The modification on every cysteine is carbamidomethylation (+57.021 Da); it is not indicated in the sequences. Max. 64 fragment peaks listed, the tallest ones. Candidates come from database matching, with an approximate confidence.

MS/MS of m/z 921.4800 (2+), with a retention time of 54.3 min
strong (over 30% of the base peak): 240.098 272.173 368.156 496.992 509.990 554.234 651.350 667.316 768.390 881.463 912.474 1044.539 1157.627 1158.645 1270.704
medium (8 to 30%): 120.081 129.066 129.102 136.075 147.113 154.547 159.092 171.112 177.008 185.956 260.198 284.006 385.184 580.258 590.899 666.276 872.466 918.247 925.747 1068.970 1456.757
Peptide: QQQWLLYLSNSGYLK selected as M+1
Match probability: 85%
Modifications: none
Chemical formula: C86H129N21O24
Calculated mass: 1839.9519 Da
Intensity explained: 55%
Species: Homo sapiens
Stretches of unproven order: S9-Y13
Explained peaks:
129.102 y1-H2O
136.075 Imm-Y
147.113 y1
159.092 Imm-W
240.098 b2-NH3
260.198 y2
368.156 b3-NH3
385.184 b3
554.234 b4-NH3
667.316 b5-NH3
768.390 y7
881.463 y8
912.474 prec-NH3++
1044.539 y9
1157.627 y10
1270.704 y11

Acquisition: The sample material stems from Homo sapiens. The protease here was trypsin. Fragmentation: HCD.